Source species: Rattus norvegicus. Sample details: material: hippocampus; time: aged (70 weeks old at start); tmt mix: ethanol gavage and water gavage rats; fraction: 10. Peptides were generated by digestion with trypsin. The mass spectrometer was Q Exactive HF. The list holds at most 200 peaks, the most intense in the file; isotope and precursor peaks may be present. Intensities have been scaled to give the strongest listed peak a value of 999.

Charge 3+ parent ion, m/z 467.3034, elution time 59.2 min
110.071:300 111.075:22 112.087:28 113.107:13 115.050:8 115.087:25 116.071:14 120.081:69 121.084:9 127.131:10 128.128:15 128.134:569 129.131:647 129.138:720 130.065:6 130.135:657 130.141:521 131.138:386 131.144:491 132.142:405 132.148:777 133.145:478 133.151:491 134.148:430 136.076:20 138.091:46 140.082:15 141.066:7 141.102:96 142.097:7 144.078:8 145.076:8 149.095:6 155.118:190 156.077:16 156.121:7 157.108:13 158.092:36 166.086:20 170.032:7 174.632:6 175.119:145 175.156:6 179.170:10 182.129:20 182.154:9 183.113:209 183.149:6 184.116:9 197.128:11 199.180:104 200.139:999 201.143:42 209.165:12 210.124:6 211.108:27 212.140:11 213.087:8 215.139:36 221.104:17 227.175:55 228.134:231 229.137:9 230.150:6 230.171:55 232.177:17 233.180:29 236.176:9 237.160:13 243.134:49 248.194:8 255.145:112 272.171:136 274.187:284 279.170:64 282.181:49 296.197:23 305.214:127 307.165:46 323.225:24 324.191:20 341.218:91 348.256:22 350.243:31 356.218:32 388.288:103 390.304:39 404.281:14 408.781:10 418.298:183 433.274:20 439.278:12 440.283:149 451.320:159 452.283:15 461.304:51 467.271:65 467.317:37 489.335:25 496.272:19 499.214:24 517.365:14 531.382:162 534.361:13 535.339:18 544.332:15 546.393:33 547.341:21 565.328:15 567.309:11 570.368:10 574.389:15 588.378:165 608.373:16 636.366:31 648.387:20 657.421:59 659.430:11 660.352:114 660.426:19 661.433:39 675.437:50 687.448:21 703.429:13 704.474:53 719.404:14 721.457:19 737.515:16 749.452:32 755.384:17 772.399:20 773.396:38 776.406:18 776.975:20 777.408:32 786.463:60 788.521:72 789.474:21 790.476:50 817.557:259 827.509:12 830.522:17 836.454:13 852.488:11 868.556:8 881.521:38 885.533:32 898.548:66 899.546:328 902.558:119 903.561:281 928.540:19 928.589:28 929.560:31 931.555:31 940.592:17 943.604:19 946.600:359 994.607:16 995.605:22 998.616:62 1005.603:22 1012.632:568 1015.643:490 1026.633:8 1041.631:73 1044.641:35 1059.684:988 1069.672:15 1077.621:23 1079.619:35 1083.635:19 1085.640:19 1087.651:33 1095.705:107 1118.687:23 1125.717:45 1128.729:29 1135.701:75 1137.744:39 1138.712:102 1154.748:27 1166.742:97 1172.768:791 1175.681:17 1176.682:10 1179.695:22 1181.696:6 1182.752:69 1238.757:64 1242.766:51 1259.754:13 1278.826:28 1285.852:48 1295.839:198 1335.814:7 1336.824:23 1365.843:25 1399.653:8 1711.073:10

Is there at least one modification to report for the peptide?
Yes, list a TMTpro tag on K7.

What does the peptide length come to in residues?
Length: 9 residues.

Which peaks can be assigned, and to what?
y1 +R (175.119); y2 +P (272.171); y3 +K(+304.21) (704.474); y4 +L (817.557); y5 +E (946.600); y6 +L (1059.684); y7 +I (1172.768); y8 +L (1285.852); b2 +NL (228.134); b3 +I (341.218); b7 (1128.729); y1-H2O (157.108); y1-NH3 (158.092); y2-NH3 (255.145); y3-NH3 (687.448); y5-H2O (928.589); y7-H2O (1154.748); b2-H2O (210.124); b2-NH3 (211.108); b3-NH3 (324.191); b5-H2O (565.328); a2 (200.139); precursor-H2O+++ (461.304); internal-ILE (356.218); internal-ELK(+304.21)-H2O (657.421); internal-ELK(+304.21) (675.437); internal-LELK(+304.21) (788.521); immonium R-NH3 (112.087); intact tag (305.214); tag reporter (127.131); tag reporter (128.128); tag reporter (128.134); tag reporter (129.131); tag reporter (129.138); tag reporter (130.135); tag reporter (130.141); tag reporter (131.138); tag reporter (131.144); tag reporter (132.142); tag reporter (132.148); tag reporter (133.145); tag reporter (133.151); tag reporter (134.148); a2 13C (201.143); b2 13C (229.137)

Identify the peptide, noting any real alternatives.
NLILELK(+304.21)PR
Confidence: 99%

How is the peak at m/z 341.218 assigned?
That peak, m/z 341.218, is b3: the first 3 residues (NLI), charge 1+.

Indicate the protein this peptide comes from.
Unconventional myosin-Va (Myo5a, Q9QYF3), residues 1463 to 1471.

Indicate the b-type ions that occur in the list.
b2, b3 and b7.